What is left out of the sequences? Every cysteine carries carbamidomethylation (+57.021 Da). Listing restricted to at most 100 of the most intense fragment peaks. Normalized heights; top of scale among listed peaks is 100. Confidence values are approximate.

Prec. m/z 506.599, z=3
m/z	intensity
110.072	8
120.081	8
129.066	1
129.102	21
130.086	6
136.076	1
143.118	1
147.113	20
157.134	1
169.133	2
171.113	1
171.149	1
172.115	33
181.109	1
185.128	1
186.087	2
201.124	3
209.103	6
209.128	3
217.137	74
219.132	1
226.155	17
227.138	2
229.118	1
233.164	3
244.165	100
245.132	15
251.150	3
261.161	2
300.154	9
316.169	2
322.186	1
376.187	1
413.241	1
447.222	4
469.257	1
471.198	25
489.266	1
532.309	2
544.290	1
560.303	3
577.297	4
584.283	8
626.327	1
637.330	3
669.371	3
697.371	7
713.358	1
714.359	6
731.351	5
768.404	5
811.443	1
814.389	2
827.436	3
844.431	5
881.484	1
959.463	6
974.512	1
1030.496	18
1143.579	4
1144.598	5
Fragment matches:
* 147.113 = y1
* 244.165 = y2
* 577.297 = y5
* 714.359 = y6
* 827.436 = y7
* 974.512 = y8
* 637.330 = y11²⁺
* 245.132 = b2
* 316.169 = b3
* 129.102 = y1-H2O
* 130.086 = y1-NH3
* 226.155 = y2-H2O
* 227.138 = y2-NH3
* 217.137 = a2
* 157.134 = internal LA-CO
* 181.109 = internal HA-CO
* 185.128 = internal LA
* 201.124 = internal DL-CO
* 209.103 = internal HA
* 229.118 = internal DL
* 233.164 = internal LF-CO
* 251.150 = internal LH
* 261.161 = internal LF
* 300.154 = internal LAD
* 322.186 = internal LHA
* 376.187 = internal DLF
* 413.241 = internal LADL
* 447.222 = internal ADLF
* 469.257 = internal FLHA
* 471.198 = internal HAFD
* 110.072 = imm H
* 120.081 = imm F
Leading candidate: MLADLFLHAFDPK - 99%
Modifications: none
Intensity explained: 73%
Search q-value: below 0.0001
Order not shown by the fragments: M1-L2, D4-L5, A9-D11

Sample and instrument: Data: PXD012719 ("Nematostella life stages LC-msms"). The biological source of the sample is Nematostella vectensis. Peptides were produced with trypsin as the protease. Note that the data were acquired on Q Exactive with HCD fragmentation.